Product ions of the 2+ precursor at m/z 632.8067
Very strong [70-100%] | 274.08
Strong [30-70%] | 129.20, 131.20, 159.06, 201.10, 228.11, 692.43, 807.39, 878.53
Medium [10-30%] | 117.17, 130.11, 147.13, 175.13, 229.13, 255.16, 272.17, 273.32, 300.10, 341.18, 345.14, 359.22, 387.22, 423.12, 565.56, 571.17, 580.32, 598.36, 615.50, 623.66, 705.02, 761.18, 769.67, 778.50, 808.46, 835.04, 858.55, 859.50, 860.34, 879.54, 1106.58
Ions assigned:
274.08: b3
692.43: y6
159.06: b2
807.39: y7
878.53: y8
131.20: a2
129.20: y1-H2O
359.22: a4
879.54: y8 iso1
808.46: y7 iso1
580.32: y11-H2O^2+
387.22: b4
423.12: y3
147.13: y1
623.66: prec-H2O^2+
1106.58: y10
Candidates, best first:
* SADLADGPDLYK, very strong, 99%
Formula: C55H85N13O21
Calculated monoisotopic mass: 1263.5983 Da
Matched intensity: 53%
Bond coverage: 7 of 11
Observed mass: 1263.599 Da

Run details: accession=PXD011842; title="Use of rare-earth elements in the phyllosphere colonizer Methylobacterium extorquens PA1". The sample material stems from Methylorubrum extorquens PA1. Experimental condition: strain: PA1; material: bacterial cells. The protein sample was treated with trypsin for digestion. Instrument: Orbitrap Fusion; fragmentation: HCD. Low-resolution MS/MS; allow 0.5 m/z on fragment masses.